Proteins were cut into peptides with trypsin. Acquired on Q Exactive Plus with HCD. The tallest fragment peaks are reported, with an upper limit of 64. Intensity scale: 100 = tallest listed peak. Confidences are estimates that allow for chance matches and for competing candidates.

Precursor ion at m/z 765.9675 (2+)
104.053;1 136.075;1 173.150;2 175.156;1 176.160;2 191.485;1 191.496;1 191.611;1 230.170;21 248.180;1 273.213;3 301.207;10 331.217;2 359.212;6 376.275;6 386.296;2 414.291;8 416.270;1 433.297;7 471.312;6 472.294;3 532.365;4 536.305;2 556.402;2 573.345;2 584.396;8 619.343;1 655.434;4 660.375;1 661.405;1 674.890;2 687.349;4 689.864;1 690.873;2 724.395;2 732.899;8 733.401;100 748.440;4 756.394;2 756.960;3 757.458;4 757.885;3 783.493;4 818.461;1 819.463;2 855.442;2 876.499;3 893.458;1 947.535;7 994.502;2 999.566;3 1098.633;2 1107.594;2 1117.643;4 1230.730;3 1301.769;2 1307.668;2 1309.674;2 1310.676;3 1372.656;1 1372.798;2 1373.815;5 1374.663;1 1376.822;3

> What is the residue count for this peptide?
11 residues in total.

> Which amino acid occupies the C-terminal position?
Lysine (K)

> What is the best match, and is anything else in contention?
(+229.16)-ALGIAQSEVGK(+229.16)
Probability: 99%

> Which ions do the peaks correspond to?
ion	m/z
y1	376.275
y2	433.297
y3	532.365
y4	661.405
y5	748.440
y6	876.499
y7	947.535
y9	1117.643
y10	1230.730
b1	301.207
b2	414.291
b3	471.312
b4	584.396
b5	655.434
b6	783.493
b8	999.566
b9	1098.633
y2-17	416.270
a1	273.213
a2	386.296
a4	556.402
precursor-18^2+	756.960
precursor-17^2+	757.458
cleaved tag	230.170

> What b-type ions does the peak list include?
b1, b2, b3, b4, b5, b6, b8 and b9.